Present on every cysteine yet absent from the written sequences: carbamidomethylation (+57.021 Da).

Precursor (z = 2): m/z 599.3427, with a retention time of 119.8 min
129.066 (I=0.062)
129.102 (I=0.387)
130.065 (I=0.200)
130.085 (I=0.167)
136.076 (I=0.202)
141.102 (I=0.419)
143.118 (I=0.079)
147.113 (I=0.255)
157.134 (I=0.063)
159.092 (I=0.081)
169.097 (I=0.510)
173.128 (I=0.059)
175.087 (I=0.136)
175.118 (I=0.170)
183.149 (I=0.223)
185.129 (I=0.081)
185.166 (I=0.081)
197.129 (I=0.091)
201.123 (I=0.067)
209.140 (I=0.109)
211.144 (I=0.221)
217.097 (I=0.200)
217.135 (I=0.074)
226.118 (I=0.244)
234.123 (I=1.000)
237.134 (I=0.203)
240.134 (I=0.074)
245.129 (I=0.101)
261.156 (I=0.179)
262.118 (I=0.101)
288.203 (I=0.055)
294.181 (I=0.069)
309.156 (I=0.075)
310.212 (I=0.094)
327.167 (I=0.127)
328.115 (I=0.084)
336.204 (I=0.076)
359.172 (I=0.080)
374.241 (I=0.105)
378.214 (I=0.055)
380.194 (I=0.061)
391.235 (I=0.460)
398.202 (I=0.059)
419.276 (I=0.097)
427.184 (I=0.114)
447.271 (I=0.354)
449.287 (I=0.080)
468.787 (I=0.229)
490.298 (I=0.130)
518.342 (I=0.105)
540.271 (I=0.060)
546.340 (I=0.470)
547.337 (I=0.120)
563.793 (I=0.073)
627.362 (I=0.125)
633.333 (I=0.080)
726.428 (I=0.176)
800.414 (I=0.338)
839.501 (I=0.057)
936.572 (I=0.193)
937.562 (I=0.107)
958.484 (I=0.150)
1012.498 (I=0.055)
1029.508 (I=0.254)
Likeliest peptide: NFPLVHVPFK
ID confidence: 0.99
Modifications: none
Elemental formula: C60H88N14O12
Theoretical neutral mass: 1196.6706 Da
Precursor error: +0.2 ppm
Cleavages seen: 8 of 9
From protein: Extra-cytoplasmic solute receptor protein (bug, Q1LBZ3)
Taxon: Cupriavidus metallidurans
Specificity: one end was not made by the enzyme
Matched peaks:
  129.102 y1-H2O
  130.085 y1-NH3
  147.113 y1
  234.123 a2
  262.118 b2
  294.181 y2
  310.212 int(PLV)
  336.204 int(VHV)
  359.172 b3
  391.235 y3
  447.271 int(PLVH)
  449.287 int(LVHV)
  468.787 y8 2+
  490.298 y4
  546.340 int(PLVHV)
  627.362 y5
  726.428 y6
  839.501 y7
  936.572 y8

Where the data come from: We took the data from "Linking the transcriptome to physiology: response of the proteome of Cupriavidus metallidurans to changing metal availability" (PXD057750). Organism of origin: Cupriavidus metallidurans CH34. Sample conditions: medium: Tris-buffered mineral salt medium with sodium gluconate. The digestion used trypsin. MS instrument: Orbitrap Exploris 480 | fragmentation: HCD.